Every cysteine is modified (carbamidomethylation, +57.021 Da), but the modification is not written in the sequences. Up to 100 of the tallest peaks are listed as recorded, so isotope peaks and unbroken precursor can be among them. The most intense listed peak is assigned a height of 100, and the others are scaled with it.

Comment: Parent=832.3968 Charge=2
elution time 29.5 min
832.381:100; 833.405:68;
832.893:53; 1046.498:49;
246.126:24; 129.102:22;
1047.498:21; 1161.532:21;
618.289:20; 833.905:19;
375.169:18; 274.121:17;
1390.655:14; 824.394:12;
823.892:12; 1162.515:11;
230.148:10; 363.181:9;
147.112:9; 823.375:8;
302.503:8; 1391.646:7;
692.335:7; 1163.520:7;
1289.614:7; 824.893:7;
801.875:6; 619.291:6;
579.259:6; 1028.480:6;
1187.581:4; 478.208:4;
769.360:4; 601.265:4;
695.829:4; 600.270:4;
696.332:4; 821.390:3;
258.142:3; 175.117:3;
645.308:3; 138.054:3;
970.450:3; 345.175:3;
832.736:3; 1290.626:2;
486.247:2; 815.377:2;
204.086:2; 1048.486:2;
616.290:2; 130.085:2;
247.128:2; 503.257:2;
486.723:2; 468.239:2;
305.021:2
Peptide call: CLTKDPQELTDSEK (confidence 99%)
Elemental formula: C68H114N18O28S | Calculated monoisotopic mass: 1662.7771 Da | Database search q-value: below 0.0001 | Residues the ladder does not order: C1-L2, P6-Q7, S12-E13
Annotation: 147.112 = y1, 363.181 = y3, 478.208 = y4, 579.259 = y5, 692.335 = y6, 821.390 = y7, 1046.498 = y9, 1161.532 = y10, 1289.614 = y11, 645.308 = y11^2, 1390.655 = y12, 695.829 = y12^2, 274.121 = b2, 375.169 = b3, 503.257 = b4, 618.289 = b5, 486.723 = b8^2, 129.102 = y1-H2O, 130.085 = y1-NH3, 258.142 = y2-H2O, 345.175 = y3-H2O, 1028.480 = y9-H2O, 486.247 = b4-NH3, 600.270 = b5-H2O, 601.265 = b5-NH3, 246.126 = a2, 823.375 = precursor-H2O^2, 823.892 = precursor-NH3^2, 230.148 = int. TK, 468.239 = int. PQEL, 247.128 = a2 M+1, 619.291 = b5 M+1, 696.332 = y12^2 M+1, 824.394 = precursor-NH3^2 M+1, 824.893 = precursor-NH3^2 M+2, 1047.498 = y9 M+1, 1290.626 = y11 M+1

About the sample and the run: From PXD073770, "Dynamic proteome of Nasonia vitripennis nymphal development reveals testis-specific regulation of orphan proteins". This sample is of Nasonia vitripennis origin. Digestion of the proteins employed trypsin. The experiment used Q Exactive HF as its mass spectrometer.